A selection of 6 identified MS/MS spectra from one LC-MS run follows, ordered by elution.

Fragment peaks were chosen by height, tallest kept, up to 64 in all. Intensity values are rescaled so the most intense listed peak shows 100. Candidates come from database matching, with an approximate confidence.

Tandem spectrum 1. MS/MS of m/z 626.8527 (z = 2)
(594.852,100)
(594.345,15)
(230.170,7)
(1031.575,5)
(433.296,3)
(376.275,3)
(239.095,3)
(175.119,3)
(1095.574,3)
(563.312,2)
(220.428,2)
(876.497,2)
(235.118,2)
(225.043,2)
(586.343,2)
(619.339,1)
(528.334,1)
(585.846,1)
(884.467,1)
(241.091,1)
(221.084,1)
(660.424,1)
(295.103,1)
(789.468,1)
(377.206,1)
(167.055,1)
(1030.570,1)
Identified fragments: 230.17 intact tag, 376.28 y1, 377.21 b1, 433.30 y2, 594.85 p-CH4SO++, 660.42 y4, 789.47 y5, 876.50 y6
Putative peptide: (+229.16)-M(+15.99)SENIGK(+229.16)
Match confidence: 90%
Close rivals: none found
Mods: a TMT 6/10/11-plex tag on the N-terminus, oxidation on M1 and a TMT 6/10/11-plex tag on K7

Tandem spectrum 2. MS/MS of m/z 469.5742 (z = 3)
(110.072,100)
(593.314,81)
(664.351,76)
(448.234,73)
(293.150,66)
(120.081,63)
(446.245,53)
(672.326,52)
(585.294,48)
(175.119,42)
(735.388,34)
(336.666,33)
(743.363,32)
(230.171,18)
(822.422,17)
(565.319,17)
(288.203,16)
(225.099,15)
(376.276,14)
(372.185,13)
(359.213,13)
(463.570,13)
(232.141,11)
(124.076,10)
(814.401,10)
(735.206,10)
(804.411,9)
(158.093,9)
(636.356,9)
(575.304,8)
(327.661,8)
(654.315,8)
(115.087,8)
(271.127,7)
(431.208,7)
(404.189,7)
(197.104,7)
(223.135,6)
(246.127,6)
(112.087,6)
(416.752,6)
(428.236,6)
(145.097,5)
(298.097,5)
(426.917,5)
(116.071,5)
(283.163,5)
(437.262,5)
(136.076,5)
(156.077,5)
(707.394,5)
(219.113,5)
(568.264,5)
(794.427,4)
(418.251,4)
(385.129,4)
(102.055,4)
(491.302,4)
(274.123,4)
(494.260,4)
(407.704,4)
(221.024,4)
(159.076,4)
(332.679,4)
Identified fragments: 102.06 imm E, 110.07 imm H, 112.09 imm R-NH3, 120.08 imm F, 158.09 y1-NH3, 159.08 int. AS, 175.12 y1, 197.10 int. SH-CO, 219.11 int. FA, 225.10 int. SH, 230.17 intact tag, 246.13 int. C(+57.02)L-CO, 274.12 int. C(+57.02)L, 288.20 y2, 293.15 y4++, 298.10 int. HC(+57.02), 327.66 y5-H2O++, 336.67 y5++, 359.21 b1, 372.19 y6++, 385.13 int. SHC(+57.02), 407.70 y7++, 418.25 a2, 428.24 b2-H2O, 431.21 y3-NH3, 446.25 b2, 448.23 y3, 463.57 p-H2O+++, 565.32 a3, 568.26 y4-NH3, 575.30 b3-H2O, 585.29 y4, 593.31 b3, 636.36 a4, 654.32 y5-H2O, 664.35 b4, 672.33 y5, 707.39 a5, 735.39 b5, 743.36 y6, 794.43 a6, 804.41 b6-H2O, 814.40 y7, 822.42 b6
Putative peptide: (+229.16)-ESFAASHC(+57.02)LR
Match confidence: 99%
Close rivals: none found
Mods: a TMT 6/10/11-plex tag on the N-terminus and carbamidomethylation on C8

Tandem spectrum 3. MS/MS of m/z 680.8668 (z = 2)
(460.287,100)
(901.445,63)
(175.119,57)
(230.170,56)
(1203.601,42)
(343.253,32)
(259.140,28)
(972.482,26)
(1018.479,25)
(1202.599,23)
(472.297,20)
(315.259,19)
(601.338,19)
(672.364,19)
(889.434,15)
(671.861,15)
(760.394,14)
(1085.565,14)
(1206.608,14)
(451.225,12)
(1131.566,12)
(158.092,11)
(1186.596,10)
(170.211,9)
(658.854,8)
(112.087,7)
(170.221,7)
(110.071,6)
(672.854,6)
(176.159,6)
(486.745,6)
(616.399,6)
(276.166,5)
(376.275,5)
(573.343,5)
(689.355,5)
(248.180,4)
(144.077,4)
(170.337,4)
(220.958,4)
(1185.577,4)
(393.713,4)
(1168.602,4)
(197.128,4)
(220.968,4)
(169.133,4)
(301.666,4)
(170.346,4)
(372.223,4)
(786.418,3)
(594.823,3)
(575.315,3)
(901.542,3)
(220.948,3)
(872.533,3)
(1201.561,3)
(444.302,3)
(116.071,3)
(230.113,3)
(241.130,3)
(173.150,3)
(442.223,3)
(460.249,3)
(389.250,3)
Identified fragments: 112.09 imm R-NH3, 158.09 y1-NH3, 175.12 y1, 230.17 intact tag, 259.14 y2-NH3, 276.17 y2, 315.26 a1, 343.25 b1, 372.22 y3-NH3, 389.25 y3, 444.30 a2, 460.29 y4, 472.30 b2, 573.34 a3, 575.32 y5, 601.34 b3, 671.86 p-H2O++, 672.36 p-H2O++ M+1, 689.36 y6, 760.39 y7, 786.42 b5, 889.43 y8, 901.45 b6, 972.48 b7, 1018.48 y9, 1085.57 b8, 1168.60 b9-H2O
Putative peptide: (+229.16)-IEEANDAITR
Match confidence: 99%
Close rivals: none found
Mods: a TMT 6/10/11-plex tag on the N-terminus

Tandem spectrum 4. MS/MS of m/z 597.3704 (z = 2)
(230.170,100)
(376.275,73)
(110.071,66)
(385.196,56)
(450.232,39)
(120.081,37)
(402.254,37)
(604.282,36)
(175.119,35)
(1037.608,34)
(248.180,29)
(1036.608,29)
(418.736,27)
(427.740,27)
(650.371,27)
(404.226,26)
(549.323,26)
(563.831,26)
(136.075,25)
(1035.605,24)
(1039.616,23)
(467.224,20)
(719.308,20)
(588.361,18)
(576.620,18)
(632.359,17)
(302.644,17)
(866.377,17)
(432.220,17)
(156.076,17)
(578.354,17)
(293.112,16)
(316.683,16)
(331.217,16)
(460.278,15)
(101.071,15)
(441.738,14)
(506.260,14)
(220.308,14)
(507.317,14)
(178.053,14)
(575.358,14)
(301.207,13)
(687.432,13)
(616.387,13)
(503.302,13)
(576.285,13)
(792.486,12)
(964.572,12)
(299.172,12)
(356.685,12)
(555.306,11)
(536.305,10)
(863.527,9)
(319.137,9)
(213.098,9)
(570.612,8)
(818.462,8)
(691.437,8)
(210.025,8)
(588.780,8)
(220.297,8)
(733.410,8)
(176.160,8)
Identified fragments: 230.17 intact tag, 331.22 b1, 376.28 y1, 402.25 b2, 503.30 b3, 507.32 y2, 578.35 y3, 588.36 p-H2O++, 616.39 b4, 687.43 b5, 691.44 y4, 792.49 y5, 818.46 b6, 863.53 y6
Putative peptide: (+229.16)-TATLAMK(+229.16)
Match confidence: 99%
Close rivals: none found
Mods: a TMT 6/10/11-plex tag on the N-terminus and a TMT 6/10/11-plex tag on K7
Likely also present: (+229.16)-ATFTM(+15.99)QFDHYER (3+), giving 175.12 y1, 467.22 y3, 549.32 b3, 604.28 y4, 650.37 b4, 719.31 y5, 866.38 y6

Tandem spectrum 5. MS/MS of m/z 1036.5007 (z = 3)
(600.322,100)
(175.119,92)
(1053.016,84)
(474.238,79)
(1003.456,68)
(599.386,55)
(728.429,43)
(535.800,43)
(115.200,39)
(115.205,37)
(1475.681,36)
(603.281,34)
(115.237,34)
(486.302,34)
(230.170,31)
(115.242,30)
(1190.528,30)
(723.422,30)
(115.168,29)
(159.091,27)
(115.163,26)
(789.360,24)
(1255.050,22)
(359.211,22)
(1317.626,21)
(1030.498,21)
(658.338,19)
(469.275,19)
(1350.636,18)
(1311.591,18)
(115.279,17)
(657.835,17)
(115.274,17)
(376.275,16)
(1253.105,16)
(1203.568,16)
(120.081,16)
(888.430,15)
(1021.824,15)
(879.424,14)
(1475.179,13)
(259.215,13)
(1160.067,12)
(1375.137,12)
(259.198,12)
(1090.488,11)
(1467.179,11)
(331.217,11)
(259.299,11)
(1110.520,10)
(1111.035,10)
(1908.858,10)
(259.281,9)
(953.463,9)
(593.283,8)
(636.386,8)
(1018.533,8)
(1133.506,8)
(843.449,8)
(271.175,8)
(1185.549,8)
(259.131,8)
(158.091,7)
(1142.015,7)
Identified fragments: 120.08 imm F, 158.09 y1-NH3, 159.09 imm W, 175.12 y1, 230.17 intact tag, 271.18 y2-NH3, 331.22 a1, 359.21 b1, 469.28 y4-NH3, 474.24 b2, 486.30 y4, 535.80 y9++, 599.39 y5, 600.32 y10++, 603.28 b3, 657.84 y11++, 658.34 y11++ M+1, 728.43 y6, 789.36 b4, 843.45 y7, 879.42 y14++, 888.43 b5, 1003.46 b6, 1030.50 p-H2O+++, 1053.02 y17++, 1090.49 b7, 1110.52 y18++, 1160.07 y19++, 1185.55 b8-H2O, 1190.53 b17++, 1203.57 b8, 1253.11 y20++, 1255.05 b18++, 1311.59 b19++, 1317.63 y21++, 1350.64 b9, 1375.14 y22++, 1467.18 b22++, 1908.86 b13
Putative peptide: (+229.16)-EDEWVDSLFWQEDEARDELPTLR
Match confidence: 99%
Close rivals: none found
Mods: a TMT 6/10/11-plex tag on the N-terminus

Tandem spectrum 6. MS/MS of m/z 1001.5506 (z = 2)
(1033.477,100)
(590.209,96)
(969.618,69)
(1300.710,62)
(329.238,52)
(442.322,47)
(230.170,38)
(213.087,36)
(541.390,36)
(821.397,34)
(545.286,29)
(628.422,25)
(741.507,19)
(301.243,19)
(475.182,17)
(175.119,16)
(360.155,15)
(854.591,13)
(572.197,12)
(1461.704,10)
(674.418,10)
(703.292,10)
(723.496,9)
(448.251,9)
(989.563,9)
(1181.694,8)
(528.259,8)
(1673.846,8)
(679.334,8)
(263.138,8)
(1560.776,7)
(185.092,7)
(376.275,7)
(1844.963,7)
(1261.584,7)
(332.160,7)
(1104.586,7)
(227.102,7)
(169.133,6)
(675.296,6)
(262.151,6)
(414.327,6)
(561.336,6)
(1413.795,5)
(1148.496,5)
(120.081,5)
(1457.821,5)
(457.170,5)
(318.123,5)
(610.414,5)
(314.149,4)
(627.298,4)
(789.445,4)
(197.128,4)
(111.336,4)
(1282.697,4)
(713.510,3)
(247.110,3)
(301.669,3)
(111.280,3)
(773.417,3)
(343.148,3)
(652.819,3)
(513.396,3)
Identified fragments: 120.08 imm F, 175.12 y1, 185.09 int. DP-CO, 213.09 int. DP, 227.10 int. EP, 230.17 intact tag, 301.24 a1, 318.12 y2-NH3, 329.24 b1, 360.16 int. PDF, 414.33 a2, 442.32 b2, 475.18 int. DPDF, 513.40 a3, 528.26 y4-NH3, 541.39 b3, 545.29 y4, 610.41 b4-H2O, 628.42 b4, 713.51 a5, 723.50 b5-H2O, 741.51 b5, 821.40 y6, 854.59 b6, 969.62 b7, 1033.48 y8, 1148.50 y9, 1181.69 b9, 1261.58 y10, 1461.70 y12, 1560.78 y13, 1673.85 y14
Putative peptide: (+229.16)-VIVSIIDPDFEPIC(+57.02)R
Match confidence: 99%
Close rivals: none found
Mods: a TMT 6/10/11-plex tag on the N-terminus and carbamidomethylation on C14

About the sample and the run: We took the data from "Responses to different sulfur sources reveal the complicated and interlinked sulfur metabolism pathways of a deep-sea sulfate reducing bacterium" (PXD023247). The sample derives from Oceanidesulfovibrio marinus. Conditions of this sample: run type: fraction series; strain: CS1; material: cells. Protease used: trypsin. Setup: Q Exactive Plus, HCD.